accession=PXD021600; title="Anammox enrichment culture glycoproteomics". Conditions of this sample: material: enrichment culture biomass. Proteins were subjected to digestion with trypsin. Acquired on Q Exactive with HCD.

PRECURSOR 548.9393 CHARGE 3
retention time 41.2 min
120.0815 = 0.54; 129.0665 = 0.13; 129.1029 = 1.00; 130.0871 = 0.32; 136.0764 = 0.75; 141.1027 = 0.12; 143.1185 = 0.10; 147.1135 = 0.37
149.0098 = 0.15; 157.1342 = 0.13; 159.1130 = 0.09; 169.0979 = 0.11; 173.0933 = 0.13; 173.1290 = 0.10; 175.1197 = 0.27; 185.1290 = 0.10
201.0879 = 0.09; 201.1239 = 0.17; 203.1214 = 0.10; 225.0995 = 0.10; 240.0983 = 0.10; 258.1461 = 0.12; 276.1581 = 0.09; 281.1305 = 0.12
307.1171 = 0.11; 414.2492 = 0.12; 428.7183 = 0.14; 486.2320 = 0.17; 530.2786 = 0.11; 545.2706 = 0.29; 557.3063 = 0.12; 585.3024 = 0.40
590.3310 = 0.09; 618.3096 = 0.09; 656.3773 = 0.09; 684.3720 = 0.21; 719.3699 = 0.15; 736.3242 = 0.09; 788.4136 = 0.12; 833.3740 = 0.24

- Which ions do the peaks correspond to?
  - 147.1135: y1
- 276.1581: y2
- 736.3242: y6
- 833.3740: y7
- 486.2320: b4
- 585.3024: b5
- 684.3720: b6
- 129.1029: y1-H2O
- 130.0871: y1-NH3
- 258.1461: y2-H2O
- 557.3063: a5
- 656.3773: a6

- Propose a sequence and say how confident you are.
  DDRVVVQPMEAEEK
Match probability: 99%

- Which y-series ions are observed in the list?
  y1, y2, y6 and y7.

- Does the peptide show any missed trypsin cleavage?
  The enzyme failed to cut after R3, giving a count of 1.

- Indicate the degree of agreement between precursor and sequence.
  Taking 548.9348 as the calculated m/z, the error equals +8.2 ppm.